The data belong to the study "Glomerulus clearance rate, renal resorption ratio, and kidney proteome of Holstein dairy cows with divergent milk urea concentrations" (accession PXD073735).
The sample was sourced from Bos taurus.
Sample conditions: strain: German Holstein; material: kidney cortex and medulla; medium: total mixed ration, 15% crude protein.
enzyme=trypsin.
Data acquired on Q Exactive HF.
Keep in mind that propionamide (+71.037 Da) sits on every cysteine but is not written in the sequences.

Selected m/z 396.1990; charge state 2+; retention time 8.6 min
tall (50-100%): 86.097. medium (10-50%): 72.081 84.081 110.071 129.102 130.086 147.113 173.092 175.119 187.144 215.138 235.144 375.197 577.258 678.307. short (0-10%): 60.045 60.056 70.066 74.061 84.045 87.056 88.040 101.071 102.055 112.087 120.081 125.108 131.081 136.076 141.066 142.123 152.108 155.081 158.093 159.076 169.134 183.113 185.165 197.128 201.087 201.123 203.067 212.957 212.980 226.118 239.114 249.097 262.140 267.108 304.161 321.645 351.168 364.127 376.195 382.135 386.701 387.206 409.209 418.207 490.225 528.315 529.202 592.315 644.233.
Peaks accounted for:
imm L/I 86.10
y5 577.26
a2 187.14
y1 175.12
y3 375.20
y6 678.31
b2 215.14
imm E-H2O 84.05
imm T 74.06
imm E 102.06
imm D 88.04
imm S 60.05
y4 490.23
b2-H2O 197.13
y2 304.16
y1-NH3 158.09
imm R-NH3 112.09
Proposed peptides:
1) LTSDAER, probability 0.99
Modified residues: none
Formula: C31H54N10O14
Precursor mass error: +1.7 ppm
Intensity explained: 45%
Backbone bonds with an ion: 6 of 6
Precursor neutral mass: 790.383 Da
Order taken from the database: none